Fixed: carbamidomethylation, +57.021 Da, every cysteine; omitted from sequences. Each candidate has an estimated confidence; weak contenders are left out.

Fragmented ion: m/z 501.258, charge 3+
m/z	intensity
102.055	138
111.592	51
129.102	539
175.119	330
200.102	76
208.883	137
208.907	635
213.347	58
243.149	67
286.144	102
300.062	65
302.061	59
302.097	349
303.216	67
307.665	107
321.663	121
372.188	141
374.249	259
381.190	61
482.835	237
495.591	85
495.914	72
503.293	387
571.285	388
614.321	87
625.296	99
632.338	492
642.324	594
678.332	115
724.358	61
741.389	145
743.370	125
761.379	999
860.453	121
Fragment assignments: 761.379 -> y6; 642.324 -> b6; 632.338 -> y5; 571.285 -> b5; 503.293 -> y4; 175.119 -> y1; 374.249 -> y3; 741.389 -> b7; 372.188 -> y6-H2O(2+); 102.055 -> immonium E; 743.370 -> y6-H2O; 321.663 -> b6(2+); 860.453 -> y7; 678.332 -> y12-H2O(2+); 307.665 -> y5-H2O(2+); 286.144 -> b5(2+); 625.296 -> b6-NH3; 614.321 -> y5-H2O; 495.591 -> precursor-NH3(3+); 200.102 -> int QA; 243.149 -> y4-H2O(2+); 303.216 -> y2; 381.190 -> y6(2+); 724.358 -> b7-NH3
Match: KQAQDAVEEEAKR (prob. 99%)
Formula: C61H104N20O24
Monoisotopic mass: 1500.7532 Da
Intensity explained: 70%
Cleavages seen: 8 of 12
Protein's organism: Liquorilactobacillus hordei
Residues the ladder does not order: K1-D5

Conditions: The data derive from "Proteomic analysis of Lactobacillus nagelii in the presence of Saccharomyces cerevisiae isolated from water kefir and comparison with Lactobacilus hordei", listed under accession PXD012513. Sample conditions: organism: Liquorilactobacillus hordei; strain: TMW 1.1822; material: whole culture cells; treatment: none (single culture); time: 10 hour; medium: water kefir medium. The proteins had been digested by trypsin. Note that the data were acquired on Q Exactive HF with HCD fragmentation.